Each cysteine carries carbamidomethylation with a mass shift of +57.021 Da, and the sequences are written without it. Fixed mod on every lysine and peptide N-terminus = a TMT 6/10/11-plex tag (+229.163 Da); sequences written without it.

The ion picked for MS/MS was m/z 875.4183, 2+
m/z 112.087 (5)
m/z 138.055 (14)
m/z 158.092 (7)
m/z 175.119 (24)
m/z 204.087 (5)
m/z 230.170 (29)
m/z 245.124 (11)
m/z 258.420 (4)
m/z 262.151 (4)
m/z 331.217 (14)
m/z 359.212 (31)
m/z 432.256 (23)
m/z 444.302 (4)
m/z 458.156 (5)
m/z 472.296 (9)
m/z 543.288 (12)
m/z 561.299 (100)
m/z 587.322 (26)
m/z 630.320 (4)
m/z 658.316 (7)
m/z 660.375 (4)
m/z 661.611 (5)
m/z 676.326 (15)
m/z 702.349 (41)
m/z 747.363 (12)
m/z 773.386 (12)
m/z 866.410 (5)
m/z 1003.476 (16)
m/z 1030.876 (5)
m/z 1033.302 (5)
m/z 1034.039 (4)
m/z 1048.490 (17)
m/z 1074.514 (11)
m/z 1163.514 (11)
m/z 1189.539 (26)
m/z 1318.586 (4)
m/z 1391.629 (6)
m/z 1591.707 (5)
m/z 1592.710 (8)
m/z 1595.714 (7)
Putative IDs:
1. ELDDATEAN[Deamidated]EGLSR [firm, 99%]
Elemental formula: C68[13C]4H117N18[15N]O31
Theoretical neutral mass: 1748.8267 Da
Mass error: -2.7 ppm
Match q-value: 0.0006
Source protein: Myosin-10 (Myh10, Q61879)
Position in protein: 1906-1919
Protein's organism: Mus musculus
Neutral mass: 1748.822 Da
Assignments: 175.119 (y1), 262.151 (y2), 432.256 (y4), 561.299 (y5), 676.326 (y6), 747.363 (y7), 1048.490 (y10), 1163.514 (y11), 1391.629 (y13), 359.212 (b1), 472.296 (b2), 587.322 (b3), 702.349 (b4), 773.386 (b5), 1003.476 (b7), 1074.514 (b8), 1189.539 (b9), 1318.586 (b10), 158.092 (y1-17), 245.124 (y2-17), 543.288 (y5-18), 658.316 (y6-18), 331.217 (a1), 444.302 (a2), 866.410 (precursor-18^2), 112.087 (imm R-17), 230.170 (whole tag)

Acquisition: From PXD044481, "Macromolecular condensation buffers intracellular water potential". Species sampled: Mus musculus. Experimental condition: material: primary lung fibroblasts; tmt channels: control, hypoosmotic, hyperosmotic, low temperature, high temperature (duplicates) mixed in one run. Digested with trypsin. Peptides were fragmented with HCD and the spectra were recorded on Q Exactive.